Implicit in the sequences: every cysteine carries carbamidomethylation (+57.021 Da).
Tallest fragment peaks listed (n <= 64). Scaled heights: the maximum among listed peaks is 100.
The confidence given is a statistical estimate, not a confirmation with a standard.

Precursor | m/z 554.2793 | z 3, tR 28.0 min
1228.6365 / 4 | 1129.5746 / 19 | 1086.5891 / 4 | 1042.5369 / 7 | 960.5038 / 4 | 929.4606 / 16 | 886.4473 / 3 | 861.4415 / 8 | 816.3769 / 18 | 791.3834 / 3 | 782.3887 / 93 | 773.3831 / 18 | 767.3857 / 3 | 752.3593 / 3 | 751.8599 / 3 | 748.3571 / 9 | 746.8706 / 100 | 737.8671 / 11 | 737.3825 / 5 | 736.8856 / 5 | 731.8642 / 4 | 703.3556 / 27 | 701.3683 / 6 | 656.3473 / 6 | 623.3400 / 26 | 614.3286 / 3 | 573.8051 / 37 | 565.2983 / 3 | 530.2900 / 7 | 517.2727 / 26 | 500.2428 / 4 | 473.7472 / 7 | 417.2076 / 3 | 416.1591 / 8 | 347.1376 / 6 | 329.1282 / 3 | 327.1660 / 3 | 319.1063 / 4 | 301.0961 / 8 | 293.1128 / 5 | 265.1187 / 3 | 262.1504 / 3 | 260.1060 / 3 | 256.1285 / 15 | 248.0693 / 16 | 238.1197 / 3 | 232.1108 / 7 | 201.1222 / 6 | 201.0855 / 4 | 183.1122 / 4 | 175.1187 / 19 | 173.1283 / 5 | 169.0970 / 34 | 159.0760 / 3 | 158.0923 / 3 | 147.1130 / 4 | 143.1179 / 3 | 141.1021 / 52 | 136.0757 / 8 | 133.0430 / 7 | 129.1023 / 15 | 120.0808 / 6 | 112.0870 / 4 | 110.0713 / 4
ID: PASCVSLLCRPASSR (firm, 99%)
Molecular formula: C67H117N23O22S2 | Theoretical neutral mass: 1659.8185 Da | Observed mass: 1659.816 Da | Order not shown by the fragments: C9-R10, P11-S13
Fragment assignments: imm. R-NH3 at 112.0870, imm. C(cam) at 133.0430, a2 at 141.1021, y1-NH3 at 158.0923, internal AS at 159.0760, b2 at 169.0970, internal SL-CO at 173.1283, y1 at 175.1187, internal SL-H2O at 183.1122, internal SL at 201.1222, internal CV-CO at 232.1108, b3-H2O at 238.1197, internal SC at 248.0693, b3 at 256.1285, internal CV at 260.1060, y2 at 262.1504, internal ASC-H2O at 301.0961, internal ASC at 319.1063, internal SCV-H2O at 329.1282, internal SCV at 347.1376, b4 at 416.1591, y7++ at 417.2076, y8++ at 473.7472, y5-NH3 at 500.2428, y5 at 517.2727, y9++ at 530.2900, y10++ at 573.8051, y11-H2O++ at 614.3286, y11++ at 623.3400, y6-NH3 at 656.3473, y12++ at 703.3556, y13-H2O++ at 737.8671, y13++ at 746.8706, y14-H2O++ at 773.3831, y14++ at 782.3887, y7-NH3 at 816.3769, y8-NH3 at 929.4606, y9-NH3 at 1042.5369, y10-NH3 at 1129.5746, y11-NH3 at 1228.6365

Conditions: Experimental condition: run type: standard. The technique used to fragment the peptides was HCD. The peptides are synthetic standards.